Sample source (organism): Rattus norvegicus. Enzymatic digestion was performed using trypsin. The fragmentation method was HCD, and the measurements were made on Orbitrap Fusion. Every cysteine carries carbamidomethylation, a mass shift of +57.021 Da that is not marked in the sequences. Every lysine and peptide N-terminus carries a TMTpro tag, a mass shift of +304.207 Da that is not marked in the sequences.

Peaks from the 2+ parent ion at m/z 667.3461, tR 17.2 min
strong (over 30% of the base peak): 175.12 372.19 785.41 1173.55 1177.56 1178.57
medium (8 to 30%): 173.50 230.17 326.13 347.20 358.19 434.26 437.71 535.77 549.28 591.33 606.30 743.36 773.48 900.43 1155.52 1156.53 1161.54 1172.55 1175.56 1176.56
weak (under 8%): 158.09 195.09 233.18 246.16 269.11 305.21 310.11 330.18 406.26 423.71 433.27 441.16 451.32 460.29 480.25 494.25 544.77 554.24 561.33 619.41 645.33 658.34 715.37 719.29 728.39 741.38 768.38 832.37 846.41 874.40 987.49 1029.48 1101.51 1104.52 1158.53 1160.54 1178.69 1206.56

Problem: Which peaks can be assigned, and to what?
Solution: y1 175.12, y2 246.16, y3 347.20, y4 460.29, y5 591.33, y6 728.39, y7 785.41, y8 900.43, b1 434.26, b2 549.28, b3 606.30, b4 743.36, b4^2 372.19, b5 874.40, b5^2 437.71, b6 987.49, b6^2 494.25, b7^2 544.77, y1-17 158.09, y3-17 330.18, y7-17 768.38, b7-18^2 535.77, a1 406.26, a4 715.37, a5 846.41, precursor-18^2 658.34, internal-GH 195.09, internal-HM 269.11, internal-DGH 310.11, internal-GHM 326.13, internal-DGHM 441.16, intact tag 305.21

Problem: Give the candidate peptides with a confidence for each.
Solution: EDGHMITAR
ID confidence: confident, 99%

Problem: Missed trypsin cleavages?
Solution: None.

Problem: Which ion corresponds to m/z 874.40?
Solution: mz=874.40; ion=b5; description=the first 5 residues (EDGHM), charge 1+

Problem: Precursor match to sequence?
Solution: Error in ppm: -0.3 (calculated m/z 667.3463).